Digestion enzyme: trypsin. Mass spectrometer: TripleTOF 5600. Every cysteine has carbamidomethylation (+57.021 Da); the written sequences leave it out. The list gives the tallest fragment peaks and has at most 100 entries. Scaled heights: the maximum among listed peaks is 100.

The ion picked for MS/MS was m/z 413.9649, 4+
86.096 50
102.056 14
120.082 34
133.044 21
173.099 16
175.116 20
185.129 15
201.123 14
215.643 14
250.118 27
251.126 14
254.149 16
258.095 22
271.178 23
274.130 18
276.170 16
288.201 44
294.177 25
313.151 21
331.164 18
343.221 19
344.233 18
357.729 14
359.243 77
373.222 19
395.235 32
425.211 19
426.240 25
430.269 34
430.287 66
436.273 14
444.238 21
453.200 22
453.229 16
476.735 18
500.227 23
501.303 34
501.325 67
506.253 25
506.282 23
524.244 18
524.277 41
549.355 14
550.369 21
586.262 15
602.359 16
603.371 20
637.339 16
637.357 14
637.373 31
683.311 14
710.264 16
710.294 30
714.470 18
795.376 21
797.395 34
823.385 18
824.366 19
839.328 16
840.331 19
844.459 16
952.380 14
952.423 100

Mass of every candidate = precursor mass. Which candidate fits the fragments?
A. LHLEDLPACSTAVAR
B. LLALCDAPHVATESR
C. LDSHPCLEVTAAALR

Candidate C.

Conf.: confident
Peak identities: Imm-L/I = 86.096; Imm-E = 102.056; Imm-C(cam) = 133.044; y1 = 175.116; a2 = 201.123; y4++ = 215.643; y2-NH3 = 271.178; y2 = 288.201; y3 = 359.243; y4 = 430.269; y6 = 602.359; b6 = 710.294; b7 = 823.385; b8 = 952.423